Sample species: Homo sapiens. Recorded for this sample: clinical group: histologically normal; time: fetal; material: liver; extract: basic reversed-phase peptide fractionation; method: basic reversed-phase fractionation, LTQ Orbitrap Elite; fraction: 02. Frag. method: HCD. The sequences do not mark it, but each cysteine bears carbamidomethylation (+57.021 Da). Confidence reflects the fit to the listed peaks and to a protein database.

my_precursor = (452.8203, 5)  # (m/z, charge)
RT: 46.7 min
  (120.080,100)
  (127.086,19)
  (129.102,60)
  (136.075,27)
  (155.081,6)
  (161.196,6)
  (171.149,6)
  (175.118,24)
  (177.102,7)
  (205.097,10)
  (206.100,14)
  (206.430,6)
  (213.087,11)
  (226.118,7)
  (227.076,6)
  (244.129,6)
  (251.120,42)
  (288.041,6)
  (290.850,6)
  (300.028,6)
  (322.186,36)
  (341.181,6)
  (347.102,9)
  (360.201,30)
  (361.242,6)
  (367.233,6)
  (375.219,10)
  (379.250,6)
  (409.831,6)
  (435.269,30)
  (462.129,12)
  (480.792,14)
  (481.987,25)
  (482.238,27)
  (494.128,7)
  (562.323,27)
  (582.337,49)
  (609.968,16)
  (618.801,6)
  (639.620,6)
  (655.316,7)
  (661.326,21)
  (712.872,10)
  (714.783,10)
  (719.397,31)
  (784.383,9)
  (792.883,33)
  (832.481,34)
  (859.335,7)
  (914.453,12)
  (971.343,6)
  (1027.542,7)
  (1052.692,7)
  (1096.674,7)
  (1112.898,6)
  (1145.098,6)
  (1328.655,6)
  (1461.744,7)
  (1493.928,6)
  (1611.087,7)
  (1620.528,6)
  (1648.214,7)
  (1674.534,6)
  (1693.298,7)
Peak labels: y1 175.12, y2 322.19, y3 435.27, y4 582.34, y5 719.40, y5^2 360.20, y6 832.48, y7^2 480.79, y8^2 562.32, y8^3 375.22, y11^2 712.87, y12^2 792.88, y14^2 914.45, y14^3 609.97, y16^3 661.33, a2 251.12, internal GP-CO 127.09, internal GP 155.08, internal FG-CO 177.10, internal FG 205.10, internal PD 213.09, internal DK 244.13, internal PDK 341.18, internal CGE 347.10, internal CGED 462.13, imm F 120.08, imm Y 136.08
Candidate peptides: {"MFGPDKCGEDYKLHFIFR": "firm, 99%"}
Modified residues: only the fixed ones
Formula: C104H150N26O27S2
Calculated mass: 2259.0605 Da
Cleavages seen: 12 of 17
Measured neutral mass: 2259.065 Da
Order taken from the database: M1-F2, G3-P4, D5-K6, G8-D10